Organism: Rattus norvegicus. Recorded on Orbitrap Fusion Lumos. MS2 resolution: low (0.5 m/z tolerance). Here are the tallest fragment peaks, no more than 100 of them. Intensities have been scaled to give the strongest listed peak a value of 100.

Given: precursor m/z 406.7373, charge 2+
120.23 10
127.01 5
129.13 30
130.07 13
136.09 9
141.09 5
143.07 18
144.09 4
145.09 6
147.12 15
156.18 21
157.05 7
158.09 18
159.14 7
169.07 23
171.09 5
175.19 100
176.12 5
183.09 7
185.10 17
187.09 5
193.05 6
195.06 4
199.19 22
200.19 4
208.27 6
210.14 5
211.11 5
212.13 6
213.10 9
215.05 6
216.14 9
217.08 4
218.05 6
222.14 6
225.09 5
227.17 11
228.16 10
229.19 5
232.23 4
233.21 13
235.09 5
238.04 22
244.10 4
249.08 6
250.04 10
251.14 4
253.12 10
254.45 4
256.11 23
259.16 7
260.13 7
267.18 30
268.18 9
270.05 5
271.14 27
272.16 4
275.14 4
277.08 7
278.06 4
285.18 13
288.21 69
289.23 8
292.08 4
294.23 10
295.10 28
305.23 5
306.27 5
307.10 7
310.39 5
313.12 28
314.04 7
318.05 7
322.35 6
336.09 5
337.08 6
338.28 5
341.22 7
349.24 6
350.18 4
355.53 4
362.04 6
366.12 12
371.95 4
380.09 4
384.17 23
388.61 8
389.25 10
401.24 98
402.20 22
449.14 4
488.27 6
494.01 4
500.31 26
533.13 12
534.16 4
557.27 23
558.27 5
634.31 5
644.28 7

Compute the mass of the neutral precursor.
811.460 Da; that is (m/z − 1.00728) times 2.

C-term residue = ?
Arginine (R)

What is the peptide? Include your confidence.
(-17.03)-QGSGVILR
Probability correct: 0.99
Could also be: none close

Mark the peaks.
141.09 a(2)
158.09 y(1)-17
169.07 b(2)
175.19 y(1)
238.04 b(3)-18
256.11 b(3)
271.14 y(2)-17
288.21 y(2)
295.10 b(4)-18
313.12 b(4)
401.24 y(3)
402.20 y(3) 13C
500.31 y(4)
557.27 y(5)
558.27 y(5) 13C

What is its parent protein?
Adapter molecule crk (Crk, Q63768), residues 123 to 130.

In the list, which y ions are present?
y1, y2, y3, y4 and y5.

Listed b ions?
b2, b3 and b4.